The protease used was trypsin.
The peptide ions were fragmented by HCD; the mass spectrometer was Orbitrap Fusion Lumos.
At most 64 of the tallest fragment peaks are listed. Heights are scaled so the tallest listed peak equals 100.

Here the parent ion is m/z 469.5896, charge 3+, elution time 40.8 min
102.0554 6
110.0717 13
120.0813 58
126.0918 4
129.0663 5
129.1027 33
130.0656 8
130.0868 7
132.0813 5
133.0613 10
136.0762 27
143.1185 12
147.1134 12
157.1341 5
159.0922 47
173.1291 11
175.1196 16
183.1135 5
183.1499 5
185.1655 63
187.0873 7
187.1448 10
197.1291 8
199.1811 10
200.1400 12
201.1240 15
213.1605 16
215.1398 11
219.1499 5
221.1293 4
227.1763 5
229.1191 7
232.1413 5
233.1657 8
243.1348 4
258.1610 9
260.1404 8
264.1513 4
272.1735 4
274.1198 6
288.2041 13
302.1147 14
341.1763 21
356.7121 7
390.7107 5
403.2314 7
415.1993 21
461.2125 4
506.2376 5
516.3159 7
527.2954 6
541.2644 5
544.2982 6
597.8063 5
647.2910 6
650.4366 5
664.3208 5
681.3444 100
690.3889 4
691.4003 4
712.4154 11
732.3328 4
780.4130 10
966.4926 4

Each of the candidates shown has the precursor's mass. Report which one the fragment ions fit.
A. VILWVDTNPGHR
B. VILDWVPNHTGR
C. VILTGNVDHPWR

Answer: B

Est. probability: 0.99
Fragment assignments: 110.0717 immonium H, 159.0922 immonium W, 175.1196 y1+, 185.1655 a2+, 213.1605 b2+, 232.1413 y2+, 341.1763 y6++, 390.7107 y7++, 415.1993 LDW internal, 541.2644 y9++, 597.8063 y10++, 664.3208 y6-NH3+, 681.3444 y6+, 780.4130 y7+, 966.4926 y8+